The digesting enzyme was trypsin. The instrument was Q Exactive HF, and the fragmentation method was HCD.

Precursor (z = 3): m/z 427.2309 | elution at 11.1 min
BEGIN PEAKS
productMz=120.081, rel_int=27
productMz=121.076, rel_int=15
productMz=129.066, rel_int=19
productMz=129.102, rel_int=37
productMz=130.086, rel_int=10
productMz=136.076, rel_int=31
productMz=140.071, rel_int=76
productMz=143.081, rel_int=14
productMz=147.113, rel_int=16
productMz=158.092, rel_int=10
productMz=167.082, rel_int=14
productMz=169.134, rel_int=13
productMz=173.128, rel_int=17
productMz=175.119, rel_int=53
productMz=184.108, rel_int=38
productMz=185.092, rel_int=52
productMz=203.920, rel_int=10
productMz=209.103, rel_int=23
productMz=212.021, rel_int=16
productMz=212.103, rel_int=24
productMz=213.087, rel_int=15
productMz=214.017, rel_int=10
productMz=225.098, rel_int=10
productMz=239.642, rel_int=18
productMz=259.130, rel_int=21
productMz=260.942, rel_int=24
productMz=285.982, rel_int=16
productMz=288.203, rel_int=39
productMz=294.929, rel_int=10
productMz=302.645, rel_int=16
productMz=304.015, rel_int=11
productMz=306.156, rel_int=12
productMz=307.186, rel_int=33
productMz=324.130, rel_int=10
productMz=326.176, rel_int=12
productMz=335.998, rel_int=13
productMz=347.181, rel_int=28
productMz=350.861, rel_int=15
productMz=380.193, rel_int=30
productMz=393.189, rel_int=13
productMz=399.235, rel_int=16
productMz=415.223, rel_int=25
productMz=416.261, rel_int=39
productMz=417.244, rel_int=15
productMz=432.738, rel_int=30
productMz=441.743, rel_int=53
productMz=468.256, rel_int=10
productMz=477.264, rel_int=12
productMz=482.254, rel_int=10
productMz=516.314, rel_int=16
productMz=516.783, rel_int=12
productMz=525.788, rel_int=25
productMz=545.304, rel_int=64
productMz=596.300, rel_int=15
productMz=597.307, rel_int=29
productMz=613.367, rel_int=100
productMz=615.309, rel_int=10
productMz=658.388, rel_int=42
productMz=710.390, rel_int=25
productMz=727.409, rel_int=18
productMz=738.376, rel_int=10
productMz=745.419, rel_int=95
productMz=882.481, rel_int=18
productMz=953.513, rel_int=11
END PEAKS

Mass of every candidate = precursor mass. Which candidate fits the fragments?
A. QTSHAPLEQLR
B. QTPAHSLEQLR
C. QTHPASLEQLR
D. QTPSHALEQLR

(B)
Matched ions (b and y): 6 for A, 11 for B, 7 for C and 8 for D.

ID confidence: 99%
Fragment assignments: 175.119 y1 +R, 288.203 y2 +L, 416.261 y3 +Q, 545.304 y4 +E, 658.388 y5 +L, 745.419 y6 +S, 882.481 y7 +H, 441.743 y7^2+, 953.513 y8 +A, 477.264 y8^2+, 525.788 y9^2+ +P, 350.861 y9^3+, 158.092 y1-NH3, 399.235 y3-NH3, 727.409 y6-H2O, 432.738 y7-H2O^2+, 468.256 y8-H2O^2+, 516.783 y9-H2O^2+, 212.103 b2-H2O, 213.087 b2-NH3, 380.193 b4-H2O, 259.130 b5-H2O^2+, 302.645 b6-H2O^2+, 209.103 internal AH, 225.098 internal HS, 306.156 internal PAH, 393.189 internal PAHS